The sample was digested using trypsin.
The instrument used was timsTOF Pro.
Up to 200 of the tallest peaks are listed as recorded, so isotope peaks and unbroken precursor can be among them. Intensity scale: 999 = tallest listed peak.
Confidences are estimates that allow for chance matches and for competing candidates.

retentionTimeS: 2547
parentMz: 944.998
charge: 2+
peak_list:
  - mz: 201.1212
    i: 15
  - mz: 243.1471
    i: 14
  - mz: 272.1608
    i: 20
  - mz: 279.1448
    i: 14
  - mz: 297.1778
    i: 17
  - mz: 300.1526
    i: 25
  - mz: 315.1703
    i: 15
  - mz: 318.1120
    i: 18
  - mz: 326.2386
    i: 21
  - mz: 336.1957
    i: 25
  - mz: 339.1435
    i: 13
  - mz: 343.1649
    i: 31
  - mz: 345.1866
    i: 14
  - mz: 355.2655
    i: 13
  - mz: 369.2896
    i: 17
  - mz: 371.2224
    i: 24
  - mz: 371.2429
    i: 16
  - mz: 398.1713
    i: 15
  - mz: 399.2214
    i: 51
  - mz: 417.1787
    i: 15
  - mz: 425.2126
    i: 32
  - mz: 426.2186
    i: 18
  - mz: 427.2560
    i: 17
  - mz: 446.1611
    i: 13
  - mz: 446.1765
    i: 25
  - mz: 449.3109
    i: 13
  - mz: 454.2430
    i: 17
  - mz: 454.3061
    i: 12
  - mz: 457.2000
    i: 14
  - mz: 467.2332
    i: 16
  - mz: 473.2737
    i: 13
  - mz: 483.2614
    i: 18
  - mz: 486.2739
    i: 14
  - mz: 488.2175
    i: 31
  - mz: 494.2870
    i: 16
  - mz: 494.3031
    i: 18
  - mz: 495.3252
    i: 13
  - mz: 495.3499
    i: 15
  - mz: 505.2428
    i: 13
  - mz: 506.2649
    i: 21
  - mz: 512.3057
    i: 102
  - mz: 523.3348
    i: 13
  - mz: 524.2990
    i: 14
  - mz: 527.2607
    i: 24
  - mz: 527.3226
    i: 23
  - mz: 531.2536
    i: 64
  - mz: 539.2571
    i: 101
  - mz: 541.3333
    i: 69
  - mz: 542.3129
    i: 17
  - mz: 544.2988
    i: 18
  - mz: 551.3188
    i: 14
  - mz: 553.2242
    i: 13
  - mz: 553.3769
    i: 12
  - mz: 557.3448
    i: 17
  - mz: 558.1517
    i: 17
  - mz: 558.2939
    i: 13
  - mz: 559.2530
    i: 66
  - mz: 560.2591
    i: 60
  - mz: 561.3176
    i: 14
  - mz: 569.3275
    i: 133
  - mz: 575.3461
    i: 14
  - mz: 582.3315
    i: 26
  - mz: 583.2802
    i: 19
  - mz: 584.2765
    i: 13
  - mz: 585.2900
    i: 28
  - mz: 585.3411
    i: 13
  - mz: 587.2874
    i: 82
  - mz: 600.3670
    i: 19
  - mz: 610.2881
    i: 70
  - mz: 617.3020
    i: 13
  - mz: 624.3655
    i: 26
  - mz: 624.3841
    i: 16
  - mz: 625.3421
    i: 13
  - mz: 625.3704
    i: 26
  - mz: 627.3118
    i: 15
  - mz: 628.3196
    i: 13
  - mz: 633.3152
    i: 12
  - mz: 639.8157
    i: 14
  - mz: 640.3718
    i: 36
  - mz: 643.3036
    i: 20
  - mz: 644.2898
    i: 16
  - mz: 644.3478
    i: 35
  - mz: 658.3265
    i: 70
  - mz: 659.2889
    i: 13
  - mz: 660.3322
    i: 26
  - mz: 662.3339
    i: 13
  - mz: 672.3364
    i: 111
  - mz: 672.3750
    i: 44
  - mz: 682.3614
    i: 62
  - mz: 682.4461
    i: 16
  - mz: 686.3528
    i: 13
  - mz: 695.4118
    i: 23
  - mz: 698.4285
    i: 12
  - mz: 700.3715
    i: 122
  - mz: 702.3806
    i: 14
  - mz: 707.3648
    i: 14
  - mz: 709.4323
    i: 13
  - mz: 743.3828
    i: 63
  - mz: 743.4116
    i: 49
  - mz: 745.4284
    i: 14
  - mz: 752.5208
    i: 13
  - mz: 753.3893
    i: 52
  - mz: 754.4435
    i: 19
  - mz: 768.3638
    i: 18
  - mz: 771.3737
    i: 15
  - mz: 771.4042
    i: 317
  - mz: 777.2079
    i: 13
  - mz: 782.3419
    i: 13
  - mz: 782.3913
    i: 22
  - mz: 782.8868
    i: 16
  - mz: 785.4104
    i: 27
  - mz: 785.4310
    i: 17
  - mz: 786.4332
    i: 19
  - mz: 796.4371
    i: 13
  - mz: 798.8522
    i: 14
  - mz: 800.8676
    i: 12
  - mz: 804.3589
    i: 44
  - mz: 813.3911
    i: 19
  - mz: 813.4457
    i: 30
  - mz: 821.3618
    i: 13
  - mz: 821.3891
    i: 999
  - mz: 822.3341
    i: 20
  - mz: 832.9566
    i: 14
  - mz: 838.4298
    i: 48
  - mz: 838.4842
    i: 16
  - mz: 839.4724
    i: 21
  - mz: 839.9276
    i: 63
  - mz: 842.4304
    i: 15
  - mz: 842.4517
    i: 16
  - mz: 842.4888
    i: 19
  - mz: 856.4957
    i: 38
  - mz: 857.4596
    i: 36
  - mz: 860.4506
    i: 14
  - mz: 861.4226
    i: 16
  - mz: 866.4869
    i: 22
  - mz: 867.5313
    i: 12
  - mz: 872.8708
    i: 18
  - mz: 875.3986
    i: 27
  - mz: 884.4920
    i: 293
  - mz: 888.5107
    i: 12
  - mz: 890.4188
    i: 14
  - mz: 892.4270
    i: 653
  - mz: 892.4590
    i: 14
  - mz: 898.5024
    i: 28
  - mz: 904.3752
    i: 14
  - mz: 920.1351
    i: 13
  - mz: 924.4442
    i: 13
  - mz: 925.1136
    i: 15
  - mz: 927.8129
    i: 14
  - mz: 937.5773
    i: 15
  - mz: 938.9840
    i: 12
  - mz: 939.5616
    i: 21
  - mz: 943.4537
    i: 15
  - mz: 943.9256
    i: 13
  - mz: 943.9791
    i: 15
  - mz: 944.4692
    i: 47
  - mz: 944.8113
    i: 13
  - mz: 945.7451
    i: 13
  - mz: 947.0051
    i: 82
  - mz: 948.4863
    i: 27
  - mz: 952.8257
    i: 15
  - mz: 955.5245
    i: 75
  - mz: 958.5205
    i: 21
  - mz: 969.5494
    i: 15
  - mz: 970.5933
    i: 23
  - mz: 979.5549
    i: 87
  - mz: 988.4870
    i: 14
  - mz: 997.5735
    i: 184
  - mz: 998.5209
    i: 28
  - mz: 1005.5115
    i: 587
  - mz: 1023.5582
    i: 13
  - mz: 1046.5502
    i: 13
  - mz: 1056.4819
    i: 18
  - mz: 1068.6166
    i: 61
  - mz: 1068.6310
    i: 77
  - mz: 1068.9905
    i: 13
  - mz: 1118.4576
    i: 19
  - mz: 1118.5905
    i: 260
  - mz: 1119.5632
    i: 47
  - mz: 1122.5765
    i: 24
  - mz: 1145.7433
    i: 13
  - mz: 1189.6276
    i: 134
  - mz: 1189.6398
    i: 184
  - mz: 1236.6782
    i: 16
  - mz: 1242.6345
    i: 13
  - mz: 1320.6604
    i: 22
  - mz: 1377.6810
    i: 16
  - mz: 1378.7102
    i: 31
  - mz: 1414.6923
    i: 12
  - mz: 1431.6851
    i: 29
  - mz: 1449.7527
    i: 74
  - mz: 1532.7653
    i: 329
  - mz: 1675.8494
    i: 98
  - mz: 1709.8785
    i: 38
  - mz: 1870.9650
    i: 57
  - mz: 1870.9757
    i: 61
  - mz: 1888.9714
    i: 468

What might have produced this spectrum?
1. VLLGEGMAILAPNANSYR (confidence 0.99)

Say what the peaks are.
- int LGE, 300.1526
- int EGM, 318.1120
- b3, 326.2386
- y3, 425.2126
- y3 isotope, 426.2186
- b5-H2O, 494.3031
- b5, 512.3057
- y4, 539.2571
- a6, 541.3333
- b6-H2O, 551.3188
- b6, 569.3275
- y5, 610.2881
- a7, 672.3750
- b7-H2O, 682.3614
- b7, 700.3715
- a8, 743.4116
- b8-H2O, 753.3893
- b8, 771.4042
- y15++, 782.3913
- y15++ isotope, 782.8868
- y7-NH3, 804.3589
- y7, 821.3891
- a9, 856.4957
- b9-H2O, 866.4869
- y8-NH3, 875.3986
- b9, 884.4920
- y8, 892.4270
- b10-H2O, 979.5549
- y9-NH3, 988.4870
- b10, 997.5735
- y9, 1005.5115
- b11, 1068.6166
- y10, 1118.5905
- y11, 1189.6276
- y12, 1320.6604
- y13, 1377.6810

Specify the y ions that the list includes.
y3, y4, y5, y7, y8, y9, y10, y11, y12, y13 and y15.

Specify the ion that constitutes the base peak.
The annotation at m/z 821.3891 is y7, which stands for the last 7 residues (PNANSYR), charge 1+.

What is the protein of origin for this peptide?
Glutamine synthetase (glnA3, A0A0H3CCN7), residues 301 to 318.